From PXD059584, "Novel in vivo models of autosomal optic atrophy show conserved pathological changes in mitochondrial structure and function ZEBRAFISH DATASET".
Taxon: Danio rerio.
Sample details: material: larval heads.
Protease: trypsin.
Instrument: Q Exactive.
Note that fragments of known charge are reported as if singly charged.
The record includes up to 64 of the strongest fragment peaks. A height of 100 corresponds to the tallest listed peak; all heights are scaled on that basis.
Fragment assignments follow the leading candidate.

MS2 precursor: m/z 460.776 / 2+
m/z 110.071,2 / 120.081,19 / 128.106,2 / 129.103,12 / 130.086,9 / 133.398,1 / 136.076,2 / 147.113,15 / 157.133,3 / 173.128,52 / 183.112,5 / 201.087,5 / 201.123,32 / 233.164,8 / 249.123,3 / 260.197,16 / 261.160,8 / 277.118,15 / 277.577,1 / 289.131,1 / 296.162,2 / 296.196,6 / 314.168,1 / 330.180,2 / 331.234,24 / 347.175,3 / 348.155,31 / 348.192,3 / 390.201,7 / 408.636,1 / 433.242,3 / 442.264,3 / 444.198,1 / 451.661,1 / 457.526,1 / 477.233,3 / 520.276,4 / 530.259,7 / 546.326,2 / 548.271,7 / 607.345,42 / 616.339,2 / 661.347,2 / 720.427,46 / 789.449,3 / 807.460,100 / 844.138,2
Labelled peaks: 120.08 -> Imm-F; 129.10 -> y1-H2O; 130.09 -> y1-NH3; 147.11 -> y1; 173.13 -> a2; 183.11 -> b2-H2O; 201.09 -> internal EA; 201.12 -> b2; 233.16 -> internal LF-CO; 249.12 -> internal FE-CO; 260.20 -> y2; 261.16 -> internal LF; 277.12 -> internal FE; 296.16 -> internal EAL-H2O; 296.20 -> b3-H2O; 314.17 -> internal EAL; 330.18 -> internal SLF-H2O; 331.23 -> y3; 348.16 -> internal FEA; 348.19 -> internal SLF; 390.20 -> internal LFE; 442.26 -> y4-H2O; 477.23 -> internal SLFE; 607.35 -> y5; 720.43 -> y6; 789.45 -> y7-H2O; 807.46 -> y7
Possible sequences:
1. ISLFEALK | 0.50
2. ISLFEAIK | 0.50
The I/L forms fit the peaks equally well.
Measured neutral mass: 919.537 Da